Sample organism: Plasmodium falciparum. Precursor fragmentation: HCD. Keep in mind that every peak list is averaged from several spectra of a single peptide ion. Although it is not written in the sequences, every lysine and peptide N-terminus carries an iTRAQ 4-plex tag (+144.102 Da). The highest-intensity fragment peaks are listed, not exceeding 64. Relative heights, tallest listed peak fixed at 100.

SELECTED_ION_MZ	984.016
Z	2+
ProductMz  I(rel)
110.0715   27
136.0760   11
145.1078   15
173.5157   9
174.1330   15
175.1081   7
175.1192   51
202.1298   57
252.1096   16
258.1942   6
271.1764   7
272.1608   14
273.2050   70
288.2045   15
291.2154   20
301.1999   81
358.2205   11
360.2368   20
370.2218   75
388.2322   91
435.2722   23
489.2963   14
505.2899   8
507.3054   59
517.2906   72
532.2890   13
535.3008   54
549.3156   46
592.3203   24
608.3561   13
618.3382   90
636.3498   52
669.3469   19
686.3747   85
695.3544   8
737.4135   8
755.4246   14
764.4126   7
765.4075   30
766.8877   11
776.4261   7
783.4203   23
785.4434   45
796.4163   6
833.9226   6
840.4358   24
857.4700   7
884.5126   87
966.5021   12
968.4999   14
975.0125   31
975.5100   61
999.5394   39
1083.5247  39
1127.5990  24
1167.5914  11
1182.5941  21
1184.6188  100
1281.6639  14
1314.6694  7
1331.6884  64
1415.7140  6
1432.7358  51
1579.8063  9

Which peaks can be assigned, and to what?
175.12: y1
288.20: y2
435.27: y3
549.32: y4
686.37: y5
785.44: y6
884.51: y7
999.54: y8
1127.60: y9
1184.62: y10
1331.69: y11
1432.74: y12
1579.81: y13
833.92: y14(2+)
202.13: b1
301.20: b2
388.23: b3
535.30: b4
636.35: b5
783.42: b6
840.44: b7
968.50: b8
1083.52: b9
1182.59: b10
1281.66: b11
766.89: b13(2+)
271.18: y2-NH3
532.29: y4-NH3
669.35: y5-NH3
1167.59: y10-NH3
1314.67: y11-NH3
1415.71: y12-NH3
370.22: b3-H2O
517.29: b4-H2O
618.34: b5-H2O
765.41: b6-H2O
273.21: a2
360.24: a3
507.31: a4
608.36: a5
755.42: a6
975.01: prec-H2O(2+)
975.51: prec-NH3(2+)
252.11: int. HN
110.07: immonium H
145.11: whole tag

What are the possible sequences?
#1 GVSFTFGQDVVHNFLR (0.99)

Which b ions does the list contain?
b1, b2, b3, b4, b5, b6, b7, b8, b9, b10, b11 and b13.

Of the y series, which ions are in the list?
y1, y2, y3, y4, y5, y6, y7, y8, y9, y10, y11, y12, y13 and y14.